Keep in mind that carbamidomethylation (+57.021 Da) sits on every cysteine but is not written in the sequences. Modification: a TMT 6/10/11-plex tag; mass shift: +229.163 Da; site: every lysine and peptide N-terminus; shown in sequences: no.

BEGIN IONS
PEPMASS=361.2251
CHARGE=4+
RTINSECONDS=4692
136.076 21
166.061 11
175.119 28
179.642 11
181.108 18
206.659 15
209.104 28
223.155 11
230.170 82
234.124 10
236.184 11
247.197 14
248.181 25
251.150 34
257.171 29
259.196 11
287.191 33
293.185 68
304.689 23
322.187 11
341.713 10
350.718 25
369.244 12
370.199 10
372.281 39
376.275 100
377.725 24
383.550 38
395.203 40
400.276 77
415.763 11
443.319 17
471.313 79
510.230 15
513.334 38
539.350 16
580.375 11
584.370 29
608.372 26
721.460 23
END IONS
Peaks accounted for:
y1 +K	376.28
y2 +H	513.33
y2(2+)	257.17
y3 +A	584.37
b1 +G	287.19
b2 +L	400.28
b3 +A	471.31
b4 +H	608.37
b4(2+)	304.69
b5 +L	721.46
a1	259.20
a2	372.28
a3	443.32
a4	580.38
int(AH-CO)	181.11
int(AH)	209.10
int(HL-CO)	223.16
int(HL)	251.15
int(LAH)	322.19
whole tag	230.17
Best candidate: GLAHLHAHK
Reliability: very strong, 99%
Close rivals: n/a
Mods: only the fixed ones; Precursor mass error: -0.5 ppm; Intensity explained: 63%; Backbone bonds with an ion: 8 of 8; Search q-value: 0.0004; Protein match: Misshapen-like kinase 1 (MINK1, Q8N4C8); Residues the ladder does not order: none

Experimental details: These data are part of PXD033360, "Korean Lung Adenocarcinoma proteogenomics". The biological material was derived from Homo sapiens. Peptides were generated by digestion with trypsin. The instrument was Q Exactive, and the fragmentation method was HCD.